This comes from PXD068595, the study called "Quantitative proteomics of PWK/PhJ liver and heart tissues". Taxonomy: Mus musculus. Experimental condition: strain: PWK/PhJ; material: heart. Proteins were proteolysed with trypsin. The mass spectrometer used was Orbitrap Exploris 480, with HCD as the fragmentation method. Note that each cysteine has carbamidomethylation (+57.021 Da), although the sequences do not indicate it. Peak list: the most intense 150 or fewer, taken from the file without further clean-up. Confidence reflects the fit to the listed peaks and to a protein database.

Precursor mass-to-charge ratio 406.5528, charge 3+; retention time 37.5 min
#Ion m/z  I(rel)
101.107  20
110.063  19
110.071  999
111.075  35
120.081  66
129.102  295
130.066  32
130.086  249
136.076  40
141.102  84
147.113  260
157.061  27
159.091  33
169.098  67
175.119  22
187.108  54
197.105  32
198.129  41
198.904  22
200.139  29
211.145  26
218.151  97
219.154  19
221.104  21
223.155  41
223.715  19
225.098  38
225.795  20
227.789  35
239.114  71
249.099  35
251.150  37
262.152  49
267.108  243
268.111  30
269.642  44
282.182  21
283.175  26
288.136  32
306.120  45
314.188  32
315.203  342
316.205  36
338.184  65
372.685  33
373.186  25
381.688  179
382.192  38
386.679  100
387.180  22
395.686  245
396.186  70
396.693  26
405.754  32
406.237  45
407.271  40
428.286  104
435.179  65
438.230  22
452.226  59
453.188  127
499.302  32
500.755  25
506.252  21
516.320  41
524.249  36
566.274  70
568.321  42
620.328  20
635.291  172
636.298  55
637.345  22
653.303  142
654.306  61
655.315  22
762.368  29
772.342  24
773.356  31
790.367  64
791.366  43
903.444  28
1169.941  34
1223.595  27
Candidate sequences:
* HEWLSHLPAK, very high
Modifications: none; Molecular formula: C57H84N16O14; Calculated monoisotopic mass: 1216.6353 Da; Backbone bonds with an ion: 8 of 9; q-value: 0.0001; Protein: Myosin light chain kinase 3 (Mylk3, Q3UIZ8); Taxon: Mus musculus; Precursor neutral mass: 1216.637 Da; Order taken from the database: H1-E2
Fragment assignments:
* 110.071 = immonium H
* 315.203 = y3
* 129.102 = y1-H2O
* 147.113 = y1
* 130.086 = y1-NH3
* 395.686 = b6++
* 267.108 = b2
* 635.291 = b5-H2O
* 653.303 = b5
* 453.188 = b3
* 428.286 = y4
* 386.679 = b6-H2O++
* 218.151 = y2
* 141.102 = PA-CO internal
* 239.114 = a2
* 566.274 = b4
* 396.186 = b6++ iso1
* 169.098 = PA internal
* 435.179 = b3-H2O
* 338.184 = LSH internal
* 790.367 = b6
* 654.306 = b5 iso1
* 452.226 = b7++
* 636.298 = b5-H2O iso1
* 791.366 = b6 iso1
* 223.155 = HL-CO internal
* 225.098 = SH internal
* 251.150 = HL internal
* 316.205 = y3 iso1
* 111.075 = immonium H iso1
* 249.099 = b2-H2O
* 159.091 = immonium W
* 268.111 = b2 iso1
* 200.139 = y2-H2O
* 762.368 = a6
* 903.444 = b7
* 283.175 = y5++
* 211.145 = LP internal
* 500.755 = b8++
* 772.342 = b6-H2O
* 387.180 = b6-H2O++ iso1
* 655.315 = b5 iso2
* 282.182 = LPA internal
* 101.107 = immonium K
* 219.154 = y2 iso1